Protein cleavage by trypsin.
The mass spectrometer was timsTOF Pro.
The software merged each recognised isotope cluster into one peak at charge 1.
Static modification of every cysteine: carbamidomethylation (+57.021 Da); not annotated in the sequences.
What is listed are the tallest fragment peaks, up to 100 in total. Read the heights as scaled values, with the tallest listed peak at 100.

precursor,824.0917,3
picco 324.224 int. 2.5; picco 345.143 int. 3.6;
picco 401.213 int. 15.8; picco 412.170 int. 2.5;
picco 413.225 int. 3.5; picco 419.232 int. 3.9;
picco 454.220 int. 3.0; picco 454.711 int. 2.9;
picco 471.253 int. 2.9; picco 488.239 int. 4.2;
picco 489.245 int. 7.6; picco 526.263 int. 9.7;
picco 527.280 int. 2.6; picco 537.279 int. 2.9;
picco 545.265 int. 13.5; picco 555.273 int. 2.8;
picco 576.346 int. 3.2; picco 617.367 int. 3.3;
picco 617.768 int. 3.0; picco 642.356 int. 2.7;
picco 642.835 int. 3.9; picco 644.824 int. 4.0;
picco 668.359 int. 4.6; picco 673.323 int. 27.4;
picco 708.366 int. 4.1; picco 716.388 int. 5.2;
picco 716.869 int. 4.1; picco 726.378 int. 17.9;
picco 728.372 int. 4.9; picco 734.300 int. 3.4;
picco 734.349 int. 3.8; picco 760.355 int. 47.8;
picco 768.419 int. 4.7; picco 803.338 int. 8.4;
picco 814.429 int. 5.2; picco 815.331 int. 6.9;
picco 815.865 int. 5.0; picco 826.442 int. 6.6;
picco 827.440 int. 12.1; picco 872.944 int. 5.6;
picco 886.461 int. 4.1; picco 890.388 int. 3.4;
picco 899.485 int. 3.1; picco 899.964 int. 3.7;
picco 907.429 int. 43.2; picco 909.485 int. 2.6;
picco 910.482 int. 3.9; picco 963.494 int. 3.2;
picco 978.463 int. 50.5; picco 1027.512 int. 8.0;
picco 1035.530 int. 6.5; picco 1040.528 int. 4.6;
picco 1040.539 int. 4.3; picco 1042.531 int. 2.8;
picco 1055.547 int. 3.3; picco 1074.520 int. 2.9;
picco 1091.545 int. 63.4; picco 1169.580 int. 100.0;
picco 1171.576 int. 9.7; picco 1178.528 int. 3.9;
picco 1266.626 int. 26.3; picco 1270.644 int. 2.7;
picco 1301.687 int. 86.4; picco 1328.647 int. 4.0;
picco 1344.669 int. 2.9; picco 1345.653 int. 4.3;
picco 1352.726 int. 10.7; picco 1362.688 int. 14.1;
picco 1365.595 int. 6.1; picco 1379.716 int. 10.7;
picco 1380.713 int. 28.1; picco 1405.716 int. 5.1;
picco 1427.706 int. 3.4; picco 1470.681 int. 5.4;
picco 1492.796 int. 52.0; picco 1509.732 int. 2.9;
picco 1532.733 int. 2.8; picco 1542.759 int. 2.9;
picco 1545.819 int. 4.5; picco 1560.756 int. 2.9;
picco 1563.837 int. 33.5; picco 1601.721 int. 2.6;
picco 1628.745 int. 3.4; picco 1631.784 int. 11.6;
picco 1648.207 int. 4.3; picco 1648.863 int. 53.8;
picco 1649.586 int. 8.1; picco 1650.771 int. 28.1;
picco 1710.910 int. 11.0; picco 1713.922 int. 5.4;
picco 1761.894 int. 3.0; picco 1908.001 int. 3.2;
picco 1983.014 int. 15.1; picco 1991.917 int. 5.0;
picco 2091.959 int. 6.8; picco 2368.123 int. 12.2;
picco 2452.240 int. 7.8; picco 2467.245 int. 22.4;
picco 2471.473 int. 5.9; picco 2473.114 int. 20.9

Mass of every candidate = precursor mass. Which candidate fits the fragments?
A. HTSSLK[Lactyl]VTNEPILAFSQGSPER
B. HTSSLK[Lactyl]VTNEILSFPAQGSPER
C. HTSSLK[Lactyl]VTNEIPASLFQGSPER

Result: A, HTSSLK[Lactyl]VTNEPILAFSQGSPER. Matched fragment ions of the b and y series: 25 for A, 15 for B and 17 for C.

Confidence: 90%
Assigned peaks: y3 at 401.213; y4 at 488.239; y5 at 545.265; y6 at 673.323; y7 at 760.355; y8 at 907.429; y8^2 at 454.220; y9 at 978.463; y10 at 1091.545; y12 at 1301.687; y16^2 at 872.944; b5 at 526.263; b6 at 726.378; b7^2 at 413.225; b9 at 1040.539; b10 at 1169.580; b11 at 1266.626; b12 at 1379.716; b13 at 1492.796; b14 at 1563.837; b15 at 1710.910; b16^2 at 899.485; b17^2 at 963.494; b18 at 1983.014; b19^2 at 1035.530; y8-17 at 890.388; y10-17 at 1074.520; y10-18^2 at 537.279; y12-17^2 at 642.835; b6-18 at 708.366; b12-17 at 1362.688; b14-18 at 1545.819; b17-18 at 1908.001; int TNE at 345.143